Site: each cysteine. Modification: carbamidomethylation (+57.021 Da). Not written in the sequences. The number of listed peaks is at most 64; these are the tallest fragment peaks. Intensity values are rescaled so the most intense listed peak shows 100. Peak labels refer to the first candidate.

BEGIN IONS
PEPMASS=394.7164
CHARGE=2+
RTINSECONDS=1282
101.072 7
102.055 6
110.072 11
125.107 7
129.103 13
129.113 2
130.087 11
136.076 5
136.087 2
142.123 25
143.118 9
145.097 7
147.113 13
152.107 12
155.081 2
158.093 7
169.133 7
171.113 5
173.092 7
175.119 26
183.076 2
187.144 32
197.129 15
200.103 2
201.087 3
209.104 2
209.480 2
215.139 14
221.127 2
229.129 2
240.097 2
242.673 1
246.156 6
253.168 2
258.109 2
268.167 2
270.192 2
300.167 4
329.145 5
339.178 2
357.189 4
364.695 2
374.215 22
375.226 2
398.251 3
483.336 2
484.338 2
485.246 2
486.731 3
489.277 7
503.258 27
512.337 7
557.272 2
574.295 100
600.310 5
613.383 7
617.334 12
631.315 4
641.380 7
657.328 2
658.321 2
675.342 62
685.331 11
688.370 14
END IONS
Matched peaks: 101.072 -> immonium Q; 102.055 -> immonium E; 129.113 -> immonium R; 145.097 -> internal-TA-CO; 155.081 -> internal-TA-H2O; 158.093 -> y1-NH3; 173.092 -> internal-TA; 175.119 -> y1; 183.076 -> internal-AE-H2O; 187.144 -> a2; 197.129 -> b2-H2O; 200.103 -> internal-QA; 201.087 -> internal-AE; 215.139 -> b2; 229.129 -> y2-NH3; 240.097 -> internal-EQ-H2O; 246.156 -> y2; 258.109 -> internal-EQ; 268.167 -> b3-H2O; 329.145 -> internal-AEQ; 357.189 -> y3-NH3; 374.215 -> y3; 485.246 -> y4-H2O; 503.258 -> y4; 557.272 -> y5-NH3; 574.295 -> y5; 657.328 -> y6-H2O; 658.321 -> y6-NH3; 675.342 -> y6
Peptide call: LTAEQAR
Reliability: 0.99
Elemental formula: C32H57N11O12
Bonds covered: 6 of 6
Protein: Laminin subunit alpha-5 (LAMA5, O15230)
Location: 1175-1181
Measured neutral mass: 787.418 Da
Stretches of unproven order: none

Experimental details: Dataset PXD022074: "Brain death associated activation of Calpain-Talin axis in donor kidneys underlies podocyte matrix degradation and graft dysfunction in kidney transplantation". The biological material was derived from Homo sapiens. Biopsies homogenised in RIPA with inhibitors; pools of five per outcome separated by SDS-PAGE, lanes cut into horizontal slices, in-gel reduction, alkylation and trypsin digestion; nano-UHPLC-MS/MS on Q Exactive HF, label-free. The sample: run type: fraction series; material: kidney cortex biopsy, pooled; fraction: gel slice 03. The digestion used trypsin. Instrument: Q Exactive HF.